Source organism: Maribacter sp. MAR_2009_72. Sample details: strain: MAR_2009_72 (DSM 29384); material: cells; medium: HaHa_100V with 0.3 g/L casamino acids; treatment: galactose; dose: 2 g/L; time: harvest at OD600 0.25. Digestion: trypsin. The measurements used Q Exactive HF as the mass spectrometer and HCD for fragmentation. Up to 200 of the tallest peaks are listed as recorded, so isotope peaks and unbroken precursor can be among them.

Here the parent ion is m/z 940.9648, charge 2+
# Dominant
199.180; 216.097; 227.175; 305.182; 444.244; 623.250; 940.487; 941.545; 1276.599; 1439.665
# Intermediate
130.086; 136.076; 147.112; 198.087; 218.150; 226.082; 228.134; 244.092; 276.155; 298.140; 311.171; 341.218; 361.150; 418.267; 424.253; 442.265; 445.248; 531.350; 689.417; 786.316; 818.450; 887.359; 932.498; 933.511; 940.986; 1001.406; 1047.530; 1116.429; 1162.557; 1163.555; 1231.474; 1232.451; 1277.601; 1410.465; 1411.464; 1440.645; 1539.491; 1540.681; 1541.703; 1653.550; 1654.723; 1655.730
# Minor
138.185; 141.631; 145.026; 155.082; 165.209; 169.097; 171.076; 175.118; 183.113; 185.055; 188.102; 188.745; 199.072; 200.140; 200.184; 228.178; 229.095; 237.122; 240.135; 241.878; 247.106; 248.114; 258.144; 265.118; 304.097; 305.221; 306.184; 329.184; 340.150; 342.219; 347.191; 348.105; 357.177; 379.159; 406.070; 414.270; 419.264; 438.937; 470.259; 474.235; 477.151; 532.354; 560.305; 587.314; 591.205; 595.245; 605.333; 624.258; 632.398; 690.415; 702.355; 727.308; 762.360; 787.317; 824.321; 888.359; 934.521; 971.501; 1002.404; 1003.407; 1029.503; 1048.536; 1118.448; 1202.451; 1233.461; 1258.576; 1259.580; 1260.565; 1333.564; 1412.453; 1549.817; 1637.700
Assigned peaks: 147.112 is y1 +K, 218.150 is y2 +A, 305.182 is y3 +S, 418.267 is y4 +I, 531.350 is y5 +L, 632.398 is y6 +T, 689.417 is y7 +G, 932.498 is y9 +NE, 1047.530 is y10 +D, 1162.557 is y11 +D, 1276.599 is y12 +N, 1439.665 is y13 +Y, 227.175 is b2 +IL, 341.218 is b3 +N, 442.265 is b4 +T, 605.333 is b5 +Y, 130.086 is y1-NH3, 200.140 is y2-H2O, 1259.580 is y12-NH3, 424.253 is b4-H2O, 587.314 is b5-H2O, 1333.564 is b12-NH3, 199.180 is a2, 414.270 is a4, 188.102 is NT-CO internal, 198.087 is NT-H2O internal, 216.097 is NT internal, 226.082 is NE-H2O internal, 228.134 is LN internal, 237.122 is TY-CO internal, 244.092 is NE internal, 247.106 is TY-H2O internal, 265.118 is TY internal, 311.171 is LNT-H2O internal, 329.184 is LNT internal, 361.150 is NTY-H2O internal, 379.159 is NTY internal, 136.076 is Y immonium, 200.184 is a2 iso1, 228.178 is b2 iso1, 306.184 is y3 iso1, 342.219 is b3 iso1, 532.354 is y5 iso1, 690.415 is y7 iso1, 1048.536 is y10 iso1, 1163.555 is y11 iso1, 1277.601 is y12 iso1
First choice: ILNTYNDDNEGTLISAK (high, 99%)
Error: -0.7 ppm
Intensity explained: 54%
Bonds covered: 14 of 16
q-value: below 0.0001
Measured neutral mass: 1879.915 Da
Stretches of unproven order: N9-E10